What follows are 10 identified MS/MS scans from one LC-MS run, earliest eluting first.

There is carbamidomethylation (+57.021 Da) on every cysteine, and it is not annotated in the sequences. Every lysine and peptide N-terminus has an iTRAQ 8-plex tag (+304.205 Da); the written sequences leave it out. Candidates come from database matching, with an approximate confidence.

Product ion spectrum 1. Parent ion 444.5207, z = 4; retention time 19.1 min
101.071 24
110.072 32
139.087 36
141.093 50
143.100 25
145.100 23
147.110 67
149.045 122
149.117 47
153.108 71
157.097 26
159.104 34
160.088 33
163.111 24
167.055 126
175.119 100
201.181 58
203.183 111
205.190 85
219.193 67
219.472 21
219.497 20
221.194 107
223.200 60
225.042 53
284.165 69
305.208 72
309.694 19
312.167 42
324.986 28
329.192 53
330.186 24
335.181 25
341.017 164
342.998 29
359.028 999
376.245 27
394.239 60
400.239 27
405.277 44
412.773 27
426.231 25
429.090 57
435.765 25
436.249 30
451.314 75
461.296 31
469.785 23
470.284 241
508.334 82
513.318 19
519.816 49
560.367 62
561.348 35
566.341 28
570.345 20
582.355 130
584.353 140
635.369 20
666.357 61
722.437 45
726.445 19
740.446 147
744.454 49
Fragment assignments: {"101.071": "Imm-Q", "305.208": "intact tag", "412.773": "b2^2+", "451.314": "y1", "470.284": "b3^2+", "508.334": "y2", "519.816": "b4^2+", "570.345": "b5^2+"}
Interpretation: SKDVTQGK
Estimated confidence: 90%
Alternative assignments: none close
Mods: only the fixed ones
Theoretical neutral mass: 1774.0717 Da
Intensity explained: 13%

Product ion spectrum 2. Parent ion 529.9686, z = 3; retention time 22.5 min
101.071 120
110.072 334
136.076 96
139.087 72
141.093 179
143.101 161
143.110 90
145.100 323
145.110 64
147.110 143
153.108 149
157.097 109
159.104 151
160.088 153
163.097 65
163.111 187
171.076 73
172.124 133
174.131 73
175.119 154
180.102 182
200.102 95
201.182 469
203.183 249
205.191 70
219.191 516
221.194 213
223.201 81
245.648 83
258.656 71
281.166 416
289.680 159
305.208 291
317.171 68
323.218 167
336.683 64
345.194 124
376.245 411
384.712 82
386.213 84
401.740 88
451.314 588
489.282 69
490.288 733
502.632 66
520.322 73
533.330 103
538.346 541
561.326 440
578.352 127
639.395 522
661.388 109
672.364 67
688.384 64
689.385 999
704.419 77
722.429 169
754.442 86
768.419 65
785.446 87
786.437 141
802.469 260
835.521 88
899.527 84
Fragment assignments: {"101.071": "Imm-Q", "200.102": "int(AQ)", "376.245": "b1", "384.712": "y4-H2O^2+", "451.314": "y1", "490.288": "b2", "533.330": "a3", "538.346": "y2", "561.326": "b3", "639.395": "y3", "661.388": "a4", "672.364": "b4-NH3", "689.385": "b4", "722.429": "y4-CH4SO", "768.419": "y4-H2O", "785.446": "b5-NH3", "786.437": "y4", "802.469": "b5"}
Interpretation: ANAQLM(ox)TSK
Estimated confidence: 99%
Alternative assignments: none close
Mods: oxidation on M6
Theoretical neutral mass: 1586.8912 Da
Intensity explained: 45%

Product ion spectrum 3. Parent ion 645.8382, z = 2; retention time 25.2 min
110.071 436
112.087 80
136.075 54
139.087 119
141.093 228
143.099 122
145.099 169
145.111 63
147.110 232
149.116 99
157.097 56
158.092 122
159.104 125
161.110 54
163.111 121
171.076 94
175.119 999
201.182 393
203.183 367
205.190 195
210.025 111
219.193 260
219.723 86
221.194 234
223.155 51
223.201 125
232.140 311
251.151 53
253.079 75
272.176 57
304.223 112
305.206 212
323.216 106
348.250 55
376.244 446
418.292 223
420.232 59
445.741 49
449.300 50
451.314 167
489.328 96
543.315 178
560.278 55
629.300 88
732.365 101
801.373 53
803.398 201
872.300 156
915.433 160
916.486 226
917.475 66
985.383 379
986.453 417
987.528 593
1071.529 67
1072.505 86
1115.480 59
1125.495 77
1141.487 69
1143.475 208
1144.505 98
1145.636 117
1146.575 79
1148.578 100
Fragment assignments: {"110.071": "Imm-H", "112.087": "Imm-R-NH3", "158.092": "y1-NH3", "175.119": "y1", "348.250": "a1", "376.244": "b1", "801.373": "y7", "915.433": "y9"}
Interpretation: AGGVMAGMHR
Estimated confidence: 90%
Alternative assignments: none close
Mods: only the fixed ones
Theoretical neutral mass: 1289.6640 Da
Intensity explained: 22%

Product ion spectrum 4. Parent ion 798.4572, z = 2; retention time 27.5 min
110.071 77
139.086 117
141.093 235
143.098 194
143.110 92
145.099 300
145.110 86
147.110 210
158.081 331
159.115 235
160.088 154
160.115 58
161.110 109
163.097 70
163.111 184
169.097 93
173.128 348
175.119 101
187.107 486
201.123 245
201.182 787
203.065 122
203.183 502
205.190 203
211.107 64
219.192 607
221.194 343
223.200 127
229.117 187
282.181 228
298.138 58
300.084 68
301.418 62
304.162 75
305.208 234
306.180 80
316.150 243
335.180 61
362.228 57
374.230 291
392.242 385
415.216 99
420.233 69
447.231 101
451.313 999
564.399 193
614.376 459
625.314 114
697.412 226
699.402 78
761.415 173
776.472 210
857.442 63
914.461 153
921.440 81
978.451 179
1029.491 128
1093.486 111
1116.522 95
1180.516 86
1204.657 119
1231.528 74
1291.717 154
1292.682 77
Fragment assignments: {"305.208": "intact tag", "392.242": "b1", "451.313": "y1", "564.399": "y2", "776.472": "y4", "1204.657": "y8"}
Interpretation: SPTETPDLK
Estimated confidence: 95%
Alternative assignments: none close
Mods: only the fixed ones
Theoretical neutral mass: 1594.9028 Da
Intensity explained: 17%

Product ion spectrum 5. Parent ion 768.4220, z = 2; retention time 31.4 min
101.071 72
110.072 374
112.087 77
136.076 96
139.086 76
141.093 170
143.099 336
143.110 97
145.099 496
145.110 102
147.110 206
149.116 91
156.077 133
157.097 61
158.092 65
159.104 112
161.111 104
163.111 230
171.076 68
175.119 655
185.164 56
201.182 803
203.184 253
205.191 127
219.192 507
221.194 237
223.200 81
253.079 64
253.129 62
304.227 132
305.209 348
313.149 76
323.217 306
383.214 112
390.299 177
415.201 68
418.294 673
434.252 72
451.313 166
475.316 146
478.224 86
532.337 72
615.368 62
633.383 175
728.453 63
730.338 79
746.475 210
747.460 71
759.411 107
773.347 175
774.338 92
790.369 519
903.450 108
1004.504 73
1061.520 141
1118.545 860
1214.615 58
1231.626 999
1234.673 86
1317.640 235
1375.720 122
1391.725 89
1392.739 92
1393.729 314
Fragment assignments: {"101.071": "Imm-Q", "112.087": "Imm-R-NH3", "158.092": "y1-NH3", "175.119": "y1", "305.209": "intact tag", "313.149": "int(PSQ)", "390.299": "a1", "418.294": "b1", "475.316": "b2", "478.224": "y4", "532.337": "b3", "615.368": "b4-H2O", "633.383": "b4", "728.453": "b5-H2O", "746.475": "b5", "759.411": "parent-H2O^2+", "773.347": "y7-NH3", "790.369": "y7", "903.450": "y8", "1004.504": "y9", "1061.520": "y10", "1118.545": "y11"}
Interpretation: LGGTLPSQSSER
Estimated confidence: 99%
Alternative assignments: none close
Mods: only the fixed ones
Theoretical neutral mass: 1534.8258 Da
Intensity explained: 38%

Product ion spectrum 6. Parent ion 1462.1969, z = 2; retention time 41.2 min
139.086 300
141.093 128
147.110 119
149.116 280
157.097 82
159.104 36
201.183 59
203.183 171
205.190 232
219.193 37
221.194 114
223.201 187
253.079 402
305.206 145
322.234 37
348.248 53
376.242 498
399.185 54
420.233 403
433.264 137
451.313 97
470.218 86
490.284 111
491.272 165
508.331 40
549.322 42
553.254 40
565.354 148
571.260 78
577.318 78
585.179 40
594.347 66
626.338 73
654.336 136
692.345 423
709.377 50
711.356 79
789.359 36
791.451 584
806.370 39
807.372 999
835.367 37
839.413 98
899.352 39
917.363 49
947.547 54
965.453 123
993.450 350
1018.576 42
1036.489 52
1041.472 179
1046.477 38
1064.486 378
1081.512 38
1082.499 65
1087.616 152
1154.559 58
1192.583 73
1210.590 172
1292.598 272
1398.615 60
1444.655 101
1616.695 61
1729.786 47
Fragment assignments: {"420.233": "b1", "451.313": "y1", "491.272": "b2", "508.331": "y2", "565.354": "y3", "626.338": "a3", "654.336": "b3", "711.356": "b4", "791.451": "y5", "839.413": "b5", "947.547": "y7", "1018.576": "y8", "1041.472": "b7", "1154.559": "b8", "1398.615": "b10"}
Interpretation: DAYGQSDIEDSM(ox)ICAGVPEGGK
Estimated confidence: 99%
Alternative assignments: none close
Mods: oxidation on M12
Theoretical neutral mass: 2922.3837 Da
Intensity explained: 24%

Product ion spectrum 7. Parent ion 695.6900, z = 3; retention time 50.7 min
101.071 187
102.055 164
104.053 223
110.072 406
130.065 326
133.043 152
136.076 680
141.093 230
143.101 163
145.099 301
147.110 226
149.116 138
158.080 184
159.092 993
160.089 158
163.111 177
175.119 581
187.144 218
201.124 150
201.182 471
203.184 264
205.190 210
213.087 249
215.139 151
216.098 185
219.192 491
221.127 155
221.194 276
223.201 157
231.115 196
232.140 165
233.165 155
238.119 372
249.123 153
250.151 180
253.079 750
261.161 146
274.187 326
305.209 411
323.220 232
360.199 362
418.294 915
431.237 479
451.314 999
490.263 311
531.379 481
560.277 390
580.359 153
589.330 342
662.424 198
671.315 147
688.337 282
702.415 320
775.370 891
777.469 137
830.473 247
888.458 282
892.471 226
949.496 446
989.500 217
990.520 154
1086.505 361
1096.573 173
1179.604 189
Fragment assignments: {"101.071": "Imm-Q", "102.055": "Imm-E", "104.053": "Imm-M", "175.119": "y1", "232.140": "y2", "360.199": "y4", "418.294": "b1", "431.237": "y5", "531.379": "b2", "560.277": "y6", "662.424": "b3", "671.315": "y7-NH3", "688.337": "y7", "775.370": "y8", "888.458": "y9", "892.471": "b5", "949.496": "b6", "989.500": "y10", "1096.573": "b7", "1179.604": "b8-H2O"}
Interpretation: ILMDDGFTLSQEAGAGR
Estimated confidence: 99%
Alternative assignments: none close
Mods: only the fixed ones
Theoretical neutral mass: 2084.0515 Da
Intensity explained: 35%

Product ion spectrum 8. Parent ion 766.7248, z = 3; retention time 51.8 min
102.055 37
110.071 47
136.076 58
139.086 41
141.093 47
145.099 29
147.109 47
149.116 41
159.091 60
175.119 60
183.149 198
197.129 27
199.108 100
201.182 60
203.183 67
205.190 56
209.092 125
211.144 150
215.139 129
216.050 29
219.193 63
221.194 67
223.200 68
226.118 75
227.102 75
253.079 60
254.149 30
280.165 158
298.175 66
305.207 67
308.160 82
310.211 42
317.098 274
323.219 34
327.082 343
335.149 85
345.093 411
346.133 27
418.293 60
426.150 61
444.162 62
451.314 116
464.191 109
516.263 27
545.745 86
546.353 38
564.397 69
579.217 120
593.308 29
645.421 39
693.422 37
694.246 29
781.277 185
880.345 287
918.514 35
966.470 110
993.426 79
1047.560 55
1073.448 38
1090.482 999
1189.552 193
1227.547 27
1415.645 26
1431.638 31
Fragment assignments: {"102.055": "Imm-E", "175.119": "y1", "418.293": "b1", "546.353": "b2", "593.308": "y5", "645.421": "b3", "918.514": "b6", "966.470": "y8", "1047.560": "b7"}
Interpretation: LQVSGEEVADPFEISSMR
Estimated confidence: 90%
Alternative assignments: none close
Mods: only the fixed ones
Theoretical neutral mass: 2297.1516 Da
Intensity explained: 7%

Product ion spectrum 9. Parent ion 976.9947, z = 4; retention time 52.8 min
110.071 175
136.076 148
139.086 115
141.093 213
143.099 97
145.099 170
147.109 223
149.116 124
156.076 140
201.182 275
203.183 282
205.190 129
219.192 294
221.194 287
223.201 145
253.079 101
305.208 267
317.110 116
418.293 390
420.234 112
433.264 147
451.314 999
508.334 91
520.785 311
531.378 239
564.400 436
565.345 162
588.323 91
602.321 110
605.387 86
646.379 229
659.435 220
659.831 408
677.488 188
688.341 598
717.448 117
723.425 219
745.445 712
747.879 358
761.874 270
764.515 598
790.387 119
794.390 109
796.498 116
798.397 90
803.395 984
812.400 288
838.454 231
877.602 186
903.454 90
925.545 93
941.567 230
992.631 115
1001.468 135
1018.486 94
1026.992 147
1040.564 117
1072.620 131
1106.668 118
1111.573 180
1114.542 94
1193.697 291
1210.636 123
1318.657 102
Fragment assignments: {"136.076": "Imm-Y", "433.264": "b1", "451.314": "y1", "508.334": "y2", "646.379": "b3", "717.448": "a4", "723.425": "y5", "745.445": "b4", "838.454": "y6", "941.567": "b6", "1072.620": "b7", "1111.573": "y8", "1210.636": "y9"}
Interpretation: QVNVPVMTNADCDSVYGIVGDGVVCIDGTGGK
Estimated confidence: 90%
Alternative assignments: none close
Mods: only the fixed ones
Theoretical neutral mass: 3903.9266 Da
Intensity explained: 24%

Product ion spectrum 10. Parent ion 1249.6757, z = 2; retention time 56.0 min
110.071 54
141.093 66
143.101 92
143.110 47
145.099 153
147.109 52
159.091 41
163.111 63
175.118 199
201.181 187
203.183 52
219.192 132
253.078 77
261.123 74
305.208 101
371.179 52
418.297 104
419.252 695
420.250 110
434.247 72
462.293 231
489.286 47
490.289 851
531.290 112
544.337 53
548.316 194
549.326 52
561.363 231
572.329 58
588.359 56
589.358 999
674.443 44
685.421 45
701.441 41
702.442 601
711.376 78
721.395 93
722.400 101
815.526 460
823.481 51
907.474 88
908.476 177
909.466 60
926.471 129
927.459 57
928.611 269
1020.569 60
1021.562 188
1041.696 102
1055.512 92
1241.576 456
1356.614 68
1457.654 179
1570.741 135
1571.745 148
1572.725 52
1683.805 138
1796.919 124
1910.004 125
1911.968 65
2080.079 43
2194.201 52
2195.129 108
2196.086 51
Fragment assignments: {"175.118": "y1", "261.123": "int(YP)", "419.252": "b1", "462.293": "a2", "490.289": "b2", "531.290": "y4-NH3", "548.316": "y4", "561.363": "a3", "572.329": "b3-NH3", "589.358": "b3", "685.421": "b4-NH3", "702.442": "b4", "711.376": "y5", "815.526": "b5", "908.476": "y7-H2O", "926.471": "y7", "928.611": "b6", "1041.696": "b7", "1055.512": "y8", "1241.576": "y10", "1356.614": "y11", "1457.654": "y12", "1570.741": "y13", "1571.745": "y13 isotope", "1683.805": "y14", "1796.919": "y15", "1910.004": "y16", "2080.079": "y18"}
Interpretation: NAVILLITDGEENTYPYIR
Estimated confidence: 99%
Alternative assignments: none close
Mods: only the fixed ones
Theoretical neutral mass: 2497.3371 Da
Intensity explained: 72%

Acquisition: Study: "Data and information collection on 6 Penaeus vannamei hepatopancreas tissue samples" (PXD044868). Derived from Penaeus vannamei. Hepatopancreas protein extraction, iTRAQ labelling of pooled subgroups (3 per group), LC-MS/MS on a Q Exactive HF. Sample details: material: hepatopancreas; treatment: white spot syndrome virus infection; time: 12 h post infection. Enzyme used for proteolysis: trypsin. What were the spectra measured on? Q Exactive HF.